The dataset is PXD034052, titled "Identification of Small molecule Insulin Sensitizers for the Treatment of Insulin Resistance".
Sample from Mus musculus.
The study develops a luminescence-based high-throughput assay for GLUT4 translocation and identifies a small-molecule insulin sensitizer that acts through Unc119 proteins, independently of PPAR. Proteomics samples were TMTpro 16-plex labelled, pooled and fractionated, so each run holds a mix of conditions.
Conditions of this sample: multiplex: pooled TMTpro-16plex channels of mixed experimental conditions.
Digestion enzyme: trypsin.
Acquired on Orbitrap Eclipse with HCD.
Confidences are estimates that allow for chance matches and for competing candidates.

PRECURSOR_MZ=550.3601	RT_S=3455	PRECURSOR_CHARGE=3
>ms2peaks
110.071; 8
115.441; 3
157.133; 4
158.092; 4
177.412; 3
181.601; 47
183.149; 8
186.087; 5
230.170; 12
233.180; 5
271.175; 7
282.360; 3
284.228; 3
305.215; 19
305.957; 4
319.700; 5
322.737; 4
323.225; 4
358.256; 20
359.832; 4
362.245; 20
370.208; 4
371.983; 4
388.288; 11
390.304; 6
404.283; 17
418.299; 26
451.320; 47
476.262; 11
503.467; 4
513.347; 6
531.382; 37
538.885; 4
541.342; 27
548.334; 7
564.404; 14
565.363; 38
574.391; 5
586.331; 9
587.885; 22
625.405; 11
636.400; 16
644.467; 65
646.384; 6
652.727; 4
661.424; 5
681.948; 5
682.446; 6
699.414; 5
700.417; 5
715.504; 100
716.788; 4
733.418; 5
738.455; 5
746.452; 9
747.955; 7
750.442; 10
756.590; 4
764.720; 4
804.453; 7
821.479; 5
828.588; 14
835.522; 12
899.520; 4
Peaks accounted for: {"451.320": "y1", "565.363": "y2", "636.400": "y3", "750.442": "y4", "821.479": "y5", "418.299": "b1", "531.382": "b2", "644.467": "b3", "715.504": "b4", "828.588": "b5", "548.334": "y2-NH3", "733.418": "y4-NH3", "804.453": "y5-NH3", "390.304": "a1", "158.092": "internal AN-CO", "186.087": "internal AN", "370.208": "internal ALAN", "305.215": "tag ion"}
Candidates, best first:
1. (tmtpro)-IILALANANK(tmtpro) (confident)
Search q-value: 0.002
Precursor neutral mass: 1648.058 Da